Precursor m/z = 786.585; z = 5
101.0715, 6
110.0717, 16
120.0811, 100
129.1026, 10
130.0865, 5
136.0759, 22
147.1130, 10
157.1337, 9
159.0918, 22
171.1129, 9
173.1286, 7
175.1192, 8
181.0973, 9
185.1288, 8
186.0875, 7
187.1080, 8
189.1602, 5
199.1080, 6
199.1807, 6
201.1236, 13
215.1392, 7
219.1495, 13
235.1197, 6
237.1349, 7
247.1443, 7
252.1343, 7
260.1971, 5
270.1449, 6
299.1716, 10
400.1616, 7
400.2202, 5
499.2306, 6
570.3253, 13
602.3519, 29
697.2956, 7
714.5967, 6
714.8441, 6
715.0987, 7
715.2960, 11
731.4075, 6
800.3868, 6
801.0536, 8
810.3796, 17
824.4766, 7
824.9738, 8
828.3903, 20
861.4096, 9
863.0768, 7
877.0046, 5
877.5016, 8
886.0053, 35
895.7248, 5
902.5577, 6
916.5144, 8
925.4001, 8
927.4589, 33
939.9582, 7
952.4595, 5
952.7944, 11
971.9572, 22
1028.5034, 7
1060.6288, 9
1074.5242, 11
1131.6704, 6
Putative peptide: DFHVDTIVFPTAWMNVLPHLSAVEFHSAWAM(+15.99)GMR (55%); or DFHVDTIVFPTAWMNVLPHLSAVEFHSAWAMGM(+15.99)R (35%)
Protein: Pantetheinase (VNN1, O95497)
Position in protein: 226-259
Organism: Homo sapiens
Neutral mass: 3927.889 Da
Annotation, assuming the first: 175.1192 = y1 | 925.4001 = y8 | 971.9572 = y17^2 | 1028.5034 = y18^2 | 952.4595 = y25^3 | 400.1616 = b3 | 499.2306 = b4 | 828.3903 = b7 | 927.4589 = b8 | 1074.5242 = b9 | 861.4096 = y8-CH4SO | 939.9582 = y17-CH4SO^2 | 697.2956 = b6-H2O | 810.3796 = b7-H2O | 171.1129 = int. AV | 173.1286 = int. LS-CO | 181.0973 = int. PT-H2O | 199.1080 = int. PT | 201.1236 = int. LS | 215.1392 = int. TI | 219.1495 = int. VF-CO | 235.1197 = int. PH | 237.1349 = int. HV | 247.1443 = int. VF | 252.1343 = int. PTA-H2O | 270.1449 = int. PTA | 110.0717 = Imm-H | 120.0811 = Imm-F | 159.0918 = Imm-W | 952.7944 = y25^3 isotope

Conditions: organism=Homo sapiens. The enzyme used for digestion was trypsin. Fragmentation technique: HCD.